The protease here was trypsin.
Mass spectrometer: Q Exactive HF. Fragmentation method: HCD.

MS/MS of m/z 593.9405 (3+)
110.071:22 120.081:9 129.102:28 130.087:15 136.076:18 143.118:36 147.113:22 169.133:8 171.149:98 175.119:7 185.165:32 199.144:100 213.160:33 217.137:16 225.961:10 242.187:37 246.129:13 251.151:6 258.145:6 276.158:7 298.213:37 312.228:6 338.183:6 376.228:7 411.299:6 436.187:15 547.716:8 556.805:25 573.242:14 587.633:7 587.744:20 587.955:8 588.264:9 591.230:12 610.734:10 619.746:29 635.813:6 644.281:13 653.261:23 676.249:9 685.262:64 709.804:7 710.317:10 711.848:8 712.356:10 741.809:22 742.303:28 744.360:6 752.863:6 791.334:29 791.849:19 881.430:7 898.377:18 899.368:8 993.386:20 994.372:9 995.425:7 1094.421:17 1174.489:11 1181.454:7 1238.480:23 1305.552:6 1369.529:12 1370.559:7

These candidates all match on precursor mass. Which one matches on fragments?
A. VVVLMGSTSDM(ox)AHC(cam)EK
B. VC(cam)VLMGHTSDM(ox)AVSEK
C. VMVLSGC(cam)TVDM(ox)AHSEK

Choice A, VVVLMGSTSDM(ox)AHC(cam)EK.

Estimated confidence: 99%
Labelled peaks:
110.071 → imm. H
129.102 → y1-H2O
130.087 → y1-NH3
147.113 → y1
171.149 → a2
185.165 → internal-VL-CO
199.144 → b2
213.160 → internal-VL
258.145 → y2-H2O
276.158 → y2
298.213 → b3
312.228 → internal-VVL
411.299 → b4
436.187 → y3
547.716 → y9²⁺
573.242 → y4
587.744 → y11-CH4SO²⁺
588.264 → precursor-NH3³⁺
591.230 → y10²⁺
610.734 → y11-H2O²⁺
619.746 → y11²⁺
644.281 → y5
653.261 → y12-CH4SO²⁺
676.249 → y12-H2O²⁺
685.262 → y12²⁺
709.804 → y13-CH4SO²⁺
741.809 → y13²⁺
791.334 → y14²⁺
993.386 → y8
1094.421 → y9
1181.454 → y10
1238.480 → y11
1369.529 → y12